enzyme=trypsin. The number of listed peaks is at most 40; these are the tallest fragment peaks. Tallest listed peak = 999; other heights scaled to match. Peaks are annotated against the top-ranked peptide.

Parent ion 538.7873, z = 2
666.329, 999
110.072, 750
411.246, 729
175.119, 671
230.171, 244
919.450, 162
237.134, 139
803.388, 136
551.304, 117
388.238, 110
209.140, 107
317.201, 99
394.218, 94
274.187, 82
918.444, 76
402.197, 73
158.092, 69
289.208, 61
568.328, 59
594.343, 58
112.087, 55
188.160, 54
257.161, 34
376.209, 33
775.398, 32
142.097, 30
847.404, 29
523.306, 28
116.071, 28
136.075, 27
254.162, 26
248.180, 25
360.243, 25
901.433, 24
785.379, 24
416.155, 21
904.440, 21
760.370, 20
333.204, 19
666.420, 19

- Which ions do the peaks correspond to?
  [(110.072, "imm. H"), (112.087, "imm. R-NH3"), (136.075, "imm. Y"), (158.092, "y1-NH3"), (175.119, "y1"), (209.140, "internal HV-CO"), (230.171, "intact tag"), (237.134, "internal HV"), (257.161, "y2-NH3"), (274.187, "y2"), (289.208, "a1"), (317.201, "b1"), (360.243, "a2"), (388.238, "b2"), (394.218, "y3-NH3"), (402.197, "b5++"), (411.246, "y3"), (416.155, "internal YDH"), (523.306, "a3"), (551.304, "b3"), (666.329, "b4"), (760.370, "y6"), (785.379, "b5-H2O"), (803.388, "b5")]

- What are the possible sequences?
  [+229.1629]-SAYDHVR
Conf.: 0.99

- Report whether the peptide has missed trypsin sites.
  Zero missed sites.